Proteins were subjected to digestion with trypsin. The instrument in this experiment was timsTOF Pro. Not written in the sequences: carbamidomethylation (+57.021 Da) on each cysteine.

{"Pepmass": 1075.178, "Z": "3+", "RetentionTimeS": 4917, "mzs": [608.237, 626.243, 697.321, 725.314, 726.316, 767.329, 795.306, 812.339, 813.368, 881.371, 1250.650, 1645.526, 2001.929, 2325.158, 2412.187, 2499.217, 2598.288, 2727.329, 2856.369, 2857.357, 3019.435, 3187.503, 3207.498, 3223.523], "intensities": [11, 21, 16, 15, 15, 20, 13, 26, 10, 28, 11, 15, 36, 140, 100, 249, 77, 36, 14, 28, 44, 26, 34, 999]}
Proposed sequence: GFYEEVSSPLLSDVHFHYPDNTVNSLTR (highly likely)
Modified residues: none | Elemental formula: C145H211N37O47 | Intensity explained: 93% | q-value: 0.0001 | Stretches of unproven order: G1-F2, P9-L11, S12-R28
Annotated peaks: 2001.929 -> y17+, 2325.158 -> y20+ +PLL, 2412.187 -> y21+ +S, 2499.217 -> y22+ +S, 2598.288 -> y23+ +V, 2727.329 -> y24+ +E, 2856.369 -> y25+ +E, 3019.435 -> y26+ +Y, 626.243 -> b5+, 725.314 -> b6+ +V, 812.339 -> b7+ +S, 608.237 -> b5-H2O+, 881.371 -> b8-H2O+, 697.321 -> a6+, 3223.523 -> precursor+, 2857.357 -> y25+ isotope